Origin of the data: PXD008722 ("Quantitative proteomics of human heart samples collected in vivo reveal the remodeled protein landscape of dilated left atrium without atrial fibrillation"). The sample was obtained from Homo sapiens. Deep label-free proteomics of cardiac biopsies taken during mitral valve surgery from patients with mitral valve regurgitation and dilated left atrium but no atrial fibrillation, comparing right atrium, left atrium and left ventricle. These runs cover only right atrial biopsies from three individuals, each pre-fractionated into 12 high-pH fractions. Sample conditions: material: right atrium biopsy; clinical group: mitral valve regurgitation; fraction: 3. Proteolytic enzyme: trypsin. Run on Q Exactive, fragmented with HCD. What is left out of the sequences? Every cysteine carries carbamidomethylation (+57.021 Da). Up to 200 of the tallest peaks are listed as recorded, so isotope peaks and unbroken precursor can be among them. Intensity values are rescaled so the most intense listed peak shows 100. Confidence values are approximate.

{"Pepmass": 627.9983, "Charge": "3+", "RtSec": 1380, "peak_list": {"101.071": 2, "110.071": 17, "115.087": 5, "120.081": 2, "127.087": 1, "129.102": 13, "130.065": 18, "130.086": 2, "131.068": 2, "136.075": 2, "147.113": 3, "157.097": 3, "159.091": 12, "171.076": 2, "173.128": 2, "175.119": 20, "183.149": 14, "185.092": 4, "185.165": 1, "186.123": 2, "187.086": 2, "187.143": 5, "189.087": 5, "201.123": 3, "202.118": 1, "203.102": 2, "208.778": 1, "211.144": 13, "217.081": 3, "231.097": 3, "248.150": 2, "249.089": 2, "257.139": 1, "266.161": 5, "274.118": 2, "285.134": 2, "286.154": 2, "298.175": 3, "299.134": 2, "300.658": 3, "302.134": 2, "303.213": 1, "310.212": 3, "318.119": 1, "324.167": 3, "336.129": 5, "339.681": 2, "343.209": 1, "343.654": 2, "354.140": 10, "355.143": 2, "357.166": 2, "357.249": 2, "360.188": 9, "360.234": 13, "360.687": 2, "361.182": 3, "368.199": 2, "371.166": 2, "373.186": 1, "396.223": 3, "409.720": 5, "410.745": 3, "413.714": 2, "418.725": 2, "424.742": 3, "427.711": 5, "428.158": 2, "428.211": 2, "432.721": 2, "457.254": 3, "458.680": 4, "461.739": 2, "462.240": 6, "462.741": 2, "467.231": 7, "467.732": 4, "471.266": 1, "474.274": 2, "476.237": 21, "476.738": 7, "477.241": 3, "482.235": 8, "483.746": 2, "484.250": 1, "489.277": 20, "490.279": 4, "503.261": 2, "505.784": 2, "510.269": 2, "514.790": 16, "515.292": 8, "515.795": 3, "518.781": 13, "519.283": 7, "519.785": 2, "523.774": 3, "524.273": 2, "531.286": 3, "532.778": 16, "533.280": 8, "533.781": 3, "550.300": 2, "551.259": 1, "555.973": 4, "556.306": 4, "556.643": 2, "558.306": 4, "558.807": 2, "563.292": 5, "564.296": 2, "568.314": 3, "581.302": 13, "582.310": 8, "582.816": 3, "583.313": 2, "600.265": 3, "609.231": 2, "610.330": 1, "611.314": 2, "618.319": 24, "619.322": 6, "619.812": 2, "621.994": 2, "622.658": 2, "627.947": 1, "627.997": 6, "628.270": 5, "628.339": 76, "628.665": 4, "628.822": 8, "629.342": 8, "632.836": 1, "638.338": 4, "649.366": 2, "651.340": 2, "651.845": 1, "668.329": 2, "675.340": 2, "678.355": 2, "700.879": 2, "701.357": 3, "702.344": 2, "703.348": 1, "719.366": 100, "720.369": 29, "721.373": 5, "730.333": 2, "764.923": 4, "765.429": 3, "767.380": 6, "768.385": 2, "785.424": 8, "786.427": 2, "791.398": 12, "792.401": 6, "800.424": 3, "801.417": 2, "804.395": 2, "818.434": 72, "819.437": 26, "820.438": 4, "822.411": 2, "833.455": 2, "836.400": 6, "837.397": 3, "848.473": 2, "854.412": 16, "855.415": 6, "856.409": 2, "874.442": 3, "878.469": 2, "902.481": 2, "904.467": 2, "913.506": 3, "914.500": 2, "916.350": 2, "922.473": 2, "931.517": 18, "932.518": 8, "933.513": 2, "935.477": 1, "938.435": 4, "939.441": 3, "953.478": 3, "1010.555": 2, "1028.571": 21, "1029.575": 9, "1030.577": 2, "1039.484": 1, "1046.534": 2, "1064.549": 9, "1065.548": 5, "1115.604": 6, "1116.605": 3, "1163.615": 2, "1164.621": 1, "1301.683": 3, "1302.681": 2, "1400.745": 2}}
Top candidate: SEHKVWSPLVTEEGKR
ID confidence: 0.99
Alternative assignments: n/a
Modifications: none
Molecular formula: C83H132N24O26
Theoretical neutral mass: 1880.9745 Da
Share of listed intensity explained: 69%
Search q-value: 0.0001
Protein match: PDZ and LIM domain protein 1 (PDLIM1, O00151)
Position in protein: 84-99
Species: Homo sapiens
Measured neutral mass: 1880.973 Da
Fragment assignments: y1+ at 175.12; y2+ at 303.21; y3+ at 360.23; y4+ at 489.28; y5+ at 618.32; y6+ at 719.37; y6++ at 360.19; y7+ at 818.43; y7++ at 409.72; y8+ at 931.52; y9+ at 1028.57; y9++ at 514.79; y10+ at 1115.60; y10++ at 558.31; y11+ at 1301.68; y11++ at 651.34; y12+ at 1400.75; y12++ at 700.88; y13++ at 764.92; y14++ at 833.46; y14+++ at 555.97; b2+ at 217.08; b3+ at 354.14; b4+ at 482.24; b5+ at 581.30; b6+ at 767.38; b7+ at 854.41; b7++ at 427.71; b8++ at 476.24; b9+ at 1064.55; b9++ at 532.78; b10+ at 1163.62; b11++ at 632.84; y3-NH3+ at 343.21; y4-H2O+ at 471.27; y5-H2O++ at 300.66; y6-H2O+ at 701.36; y6-NH3+ at 702.34; y7-H2O+ at 800.42; y8-H2O+ at 913.51; y8-H2O++ at 457.25; y9-H2O+ at 1010.56; y9-H2O++ at 505.78; b3-H2O+ at 336.13; b5-H2O+ at 563.29; b7-H2O+ at 836.40; b8-H2O++ at 467.23; b9-H2O+ at 1046.53; b9-H2O++ at 523.77; a2+ at 189.09; p-H2O+++ at 621.99; p+++ at 628.00; SP-CO internal at 157.10; VT-CO internal at 173.13; PL-CO internal at 183.15; SP internal at 185.09; GK internal at 186.12; VT internal at 201.12; TE-CO internal at 203.10; PL internal at 211.14; TE internal at 231.10; HK internal at 266.16; WS internal at 274.12; VW internal at 286.15; SPL internal at 298.18; PLV internal at 310.21; VWS internal at 373.19; WSPL internal at 484.25; imm. H at 110.07; imm. W at 159.09; b3+ 13C at 355.14; y6++ 13C at 360.69; b7++ 13C at 428.21; b8-H2O++ 13C at 467.73; b8++ 13C at 476.74; b8++ 13C2 at 477.24; y4+ 13C at 490.28; y9++ 13C at 515.29; y9++ 13C2 at 515.80; b9-H2O++ 13C at 524.27; b9++ 13C at 533.28; b9++ 13C2 at 533.78; y14+++ 13C at 556.31; y14+++ 13C2 at 556.64; y10++ 13C at 558.81; b5-H2O+ 13C at 564.30; b5+ 13C at 582.31; b5+ 13C2 at 583.31; y5+ 13C at 619.32; y11++ 13C at 651.85; y6-NH3+ 13C at 703.35; y6+ 13C at 720.37; y6+ 13C2 at 721.37; y13++ 13C at 765.43; b6+ 13C at 768.39; y7+ 13C at 819.44; y7+ 13C2 at 820.44; b7-H2O+ 13C at 837.40; b7+ 13C at 855.42; y8+ 13C at 932.52; y8+ 13C2 at 933.51; y9+ 13C at 1029.58; y9+ 13C2 at 1030.58; b9+ 13C at 1065.55; y10+ 13C at 1116.61; b10+ 13C at 1164.62; y11+ 13C at 1302.68